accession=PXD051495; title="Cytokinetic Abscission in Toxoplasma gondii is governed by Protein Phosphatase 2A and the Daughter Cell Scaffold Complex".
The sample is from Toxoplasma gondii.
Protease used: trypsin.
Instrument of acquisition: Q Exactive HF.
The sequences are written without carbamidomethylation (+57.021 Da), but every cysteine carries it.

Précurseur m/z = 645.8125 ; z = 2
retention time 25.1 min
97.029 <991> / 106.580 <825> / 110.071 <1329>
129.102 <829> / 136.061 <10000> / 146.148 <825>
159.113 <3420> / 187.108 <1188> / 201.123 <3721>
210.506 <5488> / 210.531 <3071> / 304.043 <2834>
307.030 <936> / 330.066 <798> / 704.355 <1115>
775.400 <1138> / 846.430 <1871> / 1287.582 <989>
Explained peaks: 129.10 -> y1-18 | 159.11 -> a2 | 187.11 -> b2 | 201.12 -> y2-17 | 704.36 -> y8 | 775.40 -> y9 | 846.43 -> y10
Best match: SVEEAADAAAASAK, 90%
Chemical formula: C52H87N15O23
Calculated mass: 1289.6099 Da
Precursor mass error: +0.4 ppm
Share of listed intensity explained: 32%
Bond coverage: 4 of 13
Source protein: Transmembrane protein (TGME49_218240, A0A125YRT6)
Protein positions: 1138-1151
Organism: Toxoplasma gondii